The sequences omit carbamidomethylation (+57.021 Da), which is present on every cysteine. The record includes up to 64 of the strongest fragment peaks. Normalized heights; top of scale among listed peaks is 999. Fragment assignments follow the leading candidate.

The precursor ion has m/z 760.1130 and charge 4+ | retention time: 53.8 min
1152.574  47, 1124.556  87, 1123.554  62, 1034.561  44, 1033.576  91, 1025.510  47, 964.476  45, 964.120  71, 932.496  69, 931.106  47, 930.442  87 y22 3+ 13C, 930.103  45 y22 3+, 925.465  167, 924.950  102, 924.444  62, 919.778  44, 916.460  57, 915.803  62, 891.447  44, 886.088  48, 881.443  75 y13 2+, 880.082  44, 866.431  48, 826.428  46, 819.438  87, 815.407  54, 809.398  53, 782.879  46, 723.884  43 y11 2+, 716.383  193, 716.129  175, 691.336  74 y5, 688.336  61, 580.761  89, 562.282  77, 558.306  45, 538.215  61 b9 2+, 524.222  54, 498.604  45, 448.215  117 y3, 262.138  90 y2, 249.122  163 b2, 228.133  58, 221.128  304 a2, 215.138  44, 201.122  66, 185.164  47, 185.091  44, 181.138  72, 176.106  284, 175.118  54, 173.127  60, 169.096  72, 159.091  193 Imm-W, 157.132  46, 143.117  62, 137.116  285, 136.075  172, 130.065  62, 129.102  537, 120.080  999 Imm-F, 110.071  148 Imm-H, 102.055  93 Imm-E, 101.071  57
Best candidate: FTDDDKTDHLSWEWNLTIKKDWKD isolated at M+1, 0.90
PTMs: none
Calculated mass: 3035.4301 Da
Share of listed intensity explained: 37%
Backbone bonds with an ion: 7 of 23
Source protein: Rho GDP-dissociation inhibitor 1 (ARHGDIA, P52565)
Protein positions: 181-204
Organism: Homo sapiens
Precursor neutral mass: 3036.423 Da (M+1 peak)

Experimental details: The sample was taken from Homo sapiens. The sample: material: cell lysate; method: SILAC, Q Exactive; silac pair: MCF-10A vs MCF-7. MS/MS fragmentation: HCD.